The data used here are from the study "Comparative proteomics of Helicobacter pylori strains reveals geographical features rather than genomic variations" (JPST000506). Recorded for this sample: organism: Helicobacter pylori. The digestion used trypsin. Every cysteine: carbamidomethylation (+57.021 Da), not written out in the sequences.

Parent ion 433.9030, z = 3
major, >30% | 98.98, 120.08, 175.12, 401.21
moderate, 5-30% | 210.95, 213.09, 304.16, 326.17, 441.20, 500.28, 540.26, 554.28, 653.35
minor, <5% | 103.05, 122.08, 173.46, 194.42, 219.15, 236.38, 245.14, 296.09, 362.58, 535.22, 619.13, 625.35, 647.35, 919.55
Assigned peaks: [(175.12, "y1 +R"), (304.16, "y2 +E"), (401.21, "y3 +P"), (500.28, "y4 +V"), (647.35, "y5 +F"), (326.17, "b3 +IPD"), (554.28, "b5 +LD"), (653.35, "b6 +V"), (625.35, "a6"), (213.09, "PD internal"), (441.20, "PDLD internal"), (540.26, "PDLDV internal"), (120.08, "imm F")]
Possible sequences:
1) IPDLDVFVPER, almost certain
Modified residues: none; Monoisotopic mass: 1298.6871 Da; Mass error: +0.1 ppm; Cleavages seen: 7 of 10; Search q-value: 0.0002; Protein's organism: Helicobacter pylori; Stretches of unproven order: I1-D3, L4-D5